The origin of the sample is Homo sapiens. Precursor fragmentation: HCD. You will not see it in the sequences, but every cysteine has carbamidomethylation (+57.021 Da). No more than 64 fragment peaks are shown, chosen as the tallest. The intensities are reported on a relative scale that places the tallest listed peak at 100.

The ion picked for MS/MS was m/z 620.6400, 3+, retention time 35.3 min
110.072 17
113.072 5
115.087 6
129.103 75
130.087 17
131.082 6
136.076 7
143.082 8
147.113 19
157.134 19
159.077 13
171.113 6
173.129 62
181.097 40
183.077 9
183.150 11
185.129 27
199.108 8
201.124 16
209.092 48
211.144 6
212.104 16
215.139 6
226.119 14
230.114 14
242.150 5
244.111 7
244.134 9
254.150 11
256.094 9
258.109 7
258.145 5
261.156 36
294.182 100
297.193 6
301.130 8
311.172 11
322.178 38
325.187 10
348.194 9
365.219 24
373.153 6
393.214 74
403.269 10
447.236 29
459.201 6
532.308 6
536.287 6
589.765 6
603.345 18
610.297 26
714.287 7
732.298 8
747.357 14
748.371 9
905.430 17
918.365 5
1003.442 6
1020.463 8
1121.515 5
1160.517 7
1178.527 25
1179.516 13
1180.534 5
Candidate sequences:
- EPIAASLGTDGTHYWNK (90%)
Modifications: none
Elemental formula: C83H122N22O27
Calculated mass: 1858.8850 Da
Precursor error: +7.1 ppm
Share of listed intensity explained: 49%
Bond coverage: 9 of 16
Measured neutral mass: 1858.898 Da
Stretches of unproven order: E1-L7, G11-T12
Ion assignments: Imm-H 110.072, y1-H2O 129.103, y1-NH3 130.087, y2++ 131.082, Imm-Y 136.076, y1 147.113, a2 199.108, b2-H2O 209.092, int AAS-H2O 212.104, int AAS 230.114, y2-NH3 244.134, int SLG 258.145, y2 261.156, b3-H2O 322.178, b4-H2O 393.214, y3 447.236, int GTHY 459.201, y10++ 589.765, y4 610.297, y5 747.357, y7 905.430, y8 1020.463, y9 1121.515, y10-H2O 1160.517, y10 1178.527